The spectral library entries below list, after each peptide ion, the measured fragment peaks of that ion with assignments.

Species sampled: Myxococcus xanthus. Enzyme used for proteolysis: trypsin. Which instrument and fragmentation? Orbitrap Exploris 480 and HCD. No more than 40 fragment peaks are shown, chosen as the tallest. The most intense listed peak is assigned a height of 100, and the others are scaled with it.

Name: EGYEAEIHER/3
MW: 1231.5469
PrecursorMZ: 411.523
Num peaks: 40
251.10 13
257.16 21
258.14 38
274.13 12
275.17 29
276.13 39
277.14 11
277.66 14 y4++
283.14 29
288.13 21
297.14 34
304.16 13 y2
318.66 24
327.17 17
332.66 26
341.17 12
360.18 38
368.69 14 y6-H2O++
377.69 34 y6++
387.20 14
422.24 100
433.21 49 y7-H2O++
441.22 33 y3
496.25 15
543.29 12
553.28 72
554.30 24 y4
557.30 47
577.29 54
591.32 37
593.26 17
621.30 75
624.32 36
664.30 23
681.33 33
683.35 13 y5
708.33 24
723.38 21
754.38 11 y6
812.36 12
How sure: near certain